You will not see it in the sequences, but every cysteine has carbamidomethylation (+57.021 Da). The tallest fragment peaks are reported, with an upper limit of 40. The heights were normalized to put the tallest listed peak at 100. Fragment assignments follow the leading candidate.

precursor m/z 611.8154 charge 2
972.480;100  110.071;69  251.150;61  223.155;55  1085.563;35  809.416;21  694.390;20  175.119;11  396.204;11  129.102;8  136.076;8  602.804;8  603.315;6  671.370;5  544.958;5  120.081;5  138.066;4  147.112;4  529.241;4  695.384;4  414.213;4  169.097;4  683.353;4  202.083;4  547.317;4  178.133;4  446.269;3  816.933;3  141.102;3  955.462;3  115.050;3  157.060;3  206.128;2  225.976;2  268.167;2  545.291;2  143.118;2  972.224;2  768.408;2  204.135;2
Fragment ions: y1 +R = 175.119 | y4 +GTL = 446.269 | y5 +T = 547.317 | y6 +F = 694.390 | y7 +D = 809.416 | y8 +Y = 972.480 | y9 +L = 1085.563 | b2 +HL = 251.150 | b3 +Y = 414.213 | b4 +D = 529.241 | y8-NH3 = 955.462 | b3-H2O = 396.204 | a2 = 223.155 | precursor-H2O^2 = 602.804 | imm(H) = 110.071 | imm(F) = 120.081 | imm(Y) = 136.076
Plausible peptides:
- HLYDFTGTLR (99%)
Modifications: none
Chemical formula: C56H83N15O16
Mass error: +1.7 ppm
Intensity explained: 84%
Bonds covered: 7 of 9
Residues the ladder does not order: G7-L9

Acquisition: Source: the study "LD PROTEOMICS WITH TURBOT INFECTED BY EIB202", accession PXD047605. The origin of the sample is Scophthalmus maximus. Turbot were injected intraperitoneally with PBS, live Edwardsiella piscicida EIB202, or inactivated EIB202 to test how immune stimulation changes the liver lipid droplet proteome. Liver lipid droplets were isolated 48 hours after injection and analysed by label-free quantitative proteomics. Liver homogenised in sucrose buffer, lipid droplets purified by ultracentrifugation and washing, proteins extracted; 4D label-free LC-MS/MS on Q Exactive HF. Protease: trypsin. Precursors were fragmented using HCD; instrument: Q Exactive HF.